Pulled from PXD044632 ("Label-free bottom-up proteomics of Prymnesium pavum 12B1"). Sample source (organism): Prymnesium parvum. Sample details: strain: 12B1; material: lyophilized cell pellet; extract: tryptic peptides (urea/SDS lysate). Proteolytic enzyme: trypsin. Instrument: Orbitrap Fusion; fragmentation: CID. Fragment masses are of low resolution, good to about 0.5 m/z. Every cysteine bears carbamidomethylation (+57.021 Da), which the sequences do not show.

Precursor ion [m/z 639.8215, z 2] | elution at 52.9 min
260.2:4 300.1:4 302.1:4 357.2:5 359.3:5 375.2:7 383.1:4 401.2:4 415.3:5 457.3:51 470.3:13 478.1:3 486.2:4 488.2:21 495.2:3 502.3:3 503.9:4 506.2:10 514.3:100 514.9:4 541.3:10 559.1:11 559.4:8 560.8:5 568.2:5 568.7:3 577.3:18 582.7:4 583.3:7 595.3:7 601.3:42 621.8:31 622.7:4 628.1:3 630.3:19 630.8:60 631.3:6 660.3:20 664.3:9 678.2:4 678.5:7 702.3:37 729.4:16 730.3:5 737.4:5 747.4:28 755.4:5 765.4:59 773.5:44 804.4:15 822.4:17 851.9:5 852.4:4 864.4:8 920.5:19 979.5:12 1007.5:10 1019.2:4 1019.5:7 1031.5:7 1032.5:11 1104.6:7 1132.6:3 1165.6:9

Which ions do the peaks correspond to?
- 457.3: y4
- 514.3: y5
- 601.3: y6
- 702.3: y7
- 773.5: y8
- 920.5: y9
- 1007.5: y10
- 560.8: y11++
- 359.3: b4
- 506.2: b5
- 577.3: b6
- 678.5: b7
- 765.4: b8
- 822.4: b9
- 1104.6: b12
- 583.3: y6-H2O
- 755.4: y8-H2O
- 488.2: b5-H2O
- 559.4: b6-H2O
- 660.3: b7-H2O
- 747.4: b8-H2O
- 804.4: b9-H2O
- 737.4: a8
- 630.8: precursor-H2O++

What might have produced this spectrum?
* GTISFATSGPNAR 99%

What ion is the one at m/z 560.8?
Identity of m/z 560.8: y11++ - the last 11 residues (ISFATSGPNAR), charge 2+.